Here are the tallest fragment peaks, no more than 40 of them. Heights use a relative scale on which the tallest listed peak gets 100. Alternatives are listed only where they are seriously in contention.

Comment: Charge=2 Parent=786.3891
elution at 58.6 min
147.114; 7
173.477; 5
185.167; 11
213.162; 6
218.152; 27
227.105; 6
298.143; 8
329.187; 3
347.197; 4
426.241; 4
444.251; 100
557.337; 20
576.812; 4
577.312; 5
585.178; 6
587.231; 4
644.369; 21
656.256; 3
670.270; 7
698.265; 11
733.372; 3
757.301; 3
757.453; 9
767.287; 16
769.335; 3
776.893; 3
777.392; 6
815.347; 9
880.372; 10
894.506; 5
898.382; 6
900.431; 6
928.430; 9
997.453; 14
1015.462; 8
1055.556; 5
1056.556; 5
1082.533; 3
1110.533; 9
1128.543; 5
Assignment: LVEGQC(triox)HISLPEAK, probability 0.85; alternatively something else, probability 0.15
Modifications: trioxidation on C6; Elemental formula: C66H110N18O24S; Monoisotopic mass: 1570.7661 Da; Precursor mass error: -1.6 ppm; Explained intensity: 74%; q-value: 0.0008; Order not shown by the fragments: L1-V2, E3-C6
Annotation: 147.114 y(1)+; 185.167 a(2)+; 213.162 b(2)+; 218.152 y(2)+; 227.105 int(PE); 298.143 int(PEA); 329.187 y(3)-H2O+; 347.197 y(3)+; 426.241 y(4)-H2O+; 444.251 y(4)+; 557.337 y(5)+; 644.369 y(6)+; 757.453 y(7)+; 777.392 p-H2O++; 815.347 b(7)+; 894.506 y(8)+; 900.431 a(8)+; 928.430 b(8)+; 997.453 b(9)-H2O+; 1015.462 b(9)+; 1110.533 b(10)-H2O+; 1128.543 b(10)+

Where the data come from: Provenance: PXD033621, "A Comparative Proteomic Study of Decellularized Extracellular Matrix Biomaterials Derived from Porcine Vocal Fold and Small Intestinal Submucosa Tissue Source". The specimen is from Sus scrofa. Conditions of this sample: material: small intestinal submucosa; treatment: decellularized (commercial). The digestion used trypsin. Instrument = Orbitrap Fusion.